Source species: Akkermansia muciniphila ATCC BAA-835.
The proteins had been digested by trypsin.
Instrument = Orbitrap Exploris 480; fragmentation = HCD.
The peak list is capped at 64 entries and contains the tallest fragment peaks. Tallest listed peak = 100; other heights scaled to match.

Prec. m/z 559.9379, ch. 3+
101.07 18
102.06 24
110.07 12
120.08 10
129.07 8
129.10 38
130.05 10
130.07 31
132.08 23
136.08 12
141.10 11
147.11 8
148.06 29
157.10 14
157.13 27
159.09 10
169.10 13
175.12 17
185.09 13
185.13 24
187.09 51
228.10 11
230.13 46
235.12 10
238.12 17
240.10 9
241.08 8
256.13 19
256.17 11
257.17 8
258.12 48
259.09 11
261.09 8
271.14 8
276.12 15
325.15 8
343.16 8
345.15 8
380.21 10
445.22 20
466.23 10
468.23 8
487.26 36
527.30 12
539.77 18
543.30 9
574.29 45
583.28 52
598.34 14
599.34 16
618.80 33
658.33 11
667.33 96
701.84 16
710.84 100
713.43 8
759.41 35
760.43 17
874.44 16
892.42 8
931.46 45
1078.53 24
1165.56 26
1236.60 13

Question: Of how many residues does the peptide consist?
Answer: The peptide is 16 residues long.

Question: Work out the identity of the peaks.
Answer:
- 101.07: imm(Q)
- 120.08: imm(F)
- 141.10: PA-28 internal
- 157.10: SP-28 internal
- 159.09: imm(W)
- 169.10: PA internal
- 175.12: y(1)
- 185.09: SP internal
- 230.13: a(2)
- 238.12: SPA-18 internal
- 256.13: SPA internal
- 258.12: b(2)
- 343.16: SPAS internal
- 345.15: b(3)
- 380.21: y(7)^2
- 445.22: y(13)^3
- 466.23: y(9)^2
- 487.26: y(4)
- 539.77: y(10)^2
- 574.29: y(5)
- 583.28: y(11)^2
- 618.80: y(12)^2
- 658.33: y(13)-18^2
- 667.33: y(13)^2
- 701.84: y(14)-18^2
- 710.84: y(14)^2
- 759.41: y(7)
- 874.44: y(8)
- 931.46: y(9)
- 1078.53: y(10)
- 1165.56: y(11)
- 1236.60: y(12)

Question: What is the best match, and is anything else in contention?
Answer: AWSPASFGDGKSPSQR 0.99